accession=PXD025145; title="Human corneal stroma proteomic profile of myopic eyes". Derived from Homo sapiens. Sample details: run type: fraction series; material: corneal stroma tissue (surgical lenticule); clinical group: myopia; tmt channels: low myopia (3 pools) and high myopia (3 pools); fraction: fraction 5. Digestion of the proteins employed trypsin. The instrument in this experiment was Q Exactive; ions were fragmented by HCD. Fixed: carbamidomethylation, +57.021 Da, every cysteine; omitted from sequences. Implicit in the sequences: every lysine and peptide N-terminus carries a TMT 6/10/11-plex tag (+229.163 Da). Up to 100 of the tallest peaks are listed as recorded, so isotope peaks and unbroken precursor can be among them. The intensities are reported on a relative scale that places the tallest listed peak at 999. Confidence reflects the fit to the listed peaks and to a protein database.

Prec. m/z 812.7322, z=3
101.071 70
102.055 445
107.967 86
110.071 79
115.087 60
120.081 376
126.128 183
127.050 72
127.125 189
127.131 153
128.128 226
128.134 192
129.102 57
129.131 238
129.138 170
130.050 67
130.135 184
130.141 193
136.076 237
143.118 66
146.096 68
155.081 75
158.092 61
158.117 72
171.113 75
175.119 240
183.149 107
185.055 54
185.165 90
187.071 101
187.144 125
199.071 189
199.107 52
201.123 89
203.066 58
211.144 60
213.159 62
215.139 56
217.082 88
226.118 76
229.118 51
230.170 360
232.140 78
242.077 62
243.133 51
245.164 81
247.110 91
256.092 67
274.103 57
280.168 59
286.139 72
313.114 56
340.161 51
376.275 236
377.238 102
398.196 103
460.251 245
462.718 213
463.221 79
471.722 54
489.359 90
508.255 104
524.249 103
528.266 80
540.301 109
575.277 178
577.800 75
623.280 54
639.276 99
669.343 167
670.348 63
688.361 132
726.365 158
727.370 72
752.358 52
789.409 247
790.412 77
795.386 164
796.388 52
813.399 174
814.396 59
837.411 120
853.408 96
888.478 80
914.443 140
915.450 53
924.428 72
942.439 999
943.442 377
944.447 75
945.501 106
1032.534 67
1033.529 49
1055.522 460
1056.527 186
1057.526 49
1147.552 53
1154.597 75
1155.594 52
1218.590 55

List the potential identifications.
{"FYEGSELVADSGVTIDTTM(+15.99)R": 0.99}

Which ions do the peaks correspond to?
y1 +R at 175.119; y4 +TTM(+15.99) at 524.249; y5 +D at 639.276; y6 +I at 752.358; y7 +T at 853.408; b1 +F at 377.238; b2 +Y at 540.301; b3 +E at 669.343; b4 +G at 726.365; b6 +SE at 942.439; b7 +L at 1055.522; b8 +V at 1154.597; y1-NH3 at 158.092; y4-CH4SO at 460.251; y5-CH4SO at 575.277; y6-CH4SO at 688.361; y7-CH4SO at 789.409; y8-CH4SO at 888.478; y9-CH4SO at 945.501; y10-CH4SO at 1032.534; y11-CH4SO at 1147.552; b5-H2O at 795.386; b6-H2O at 924.428; a6 at 914.443; precursor++ at 1218.590; int(EGS-H2O) at 256.092; int(EGS) at 274.103; int(VAD) at 286.139; imm. E at 102.055; imm. F at 120.081; imm. Y at 136.076; whole tag at 230.170; reporter ion at 126.128; reporter ion at 127.125; reporter ion at 127.131; reporter ion at 128.128; reporter ion at 128.134; reporter ion at 129.131; reporter ion at 129.138; reporter ion at 130.135; reporter ion at 130.141; b3 iso1 at 670.348; b4 iso1 at 727.370; y7-CH4SO iso1 at 790.412; b5-H2O iso1 at 796.388; a6 iso1 at 915.450; b6 iso1 at 943.442; b6 iso2 at 944.447; y10-CH4SO iso1 at 1033.529; b7 iso1 at 1056.527; b7 iso2 at 1057.526; b8 iso1 at 1155.594

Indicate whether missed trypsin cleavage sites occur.
No missed cleavages.

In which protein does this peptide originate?
Thrombospondin-4 (THBS4, P35443), residues 898 to 917.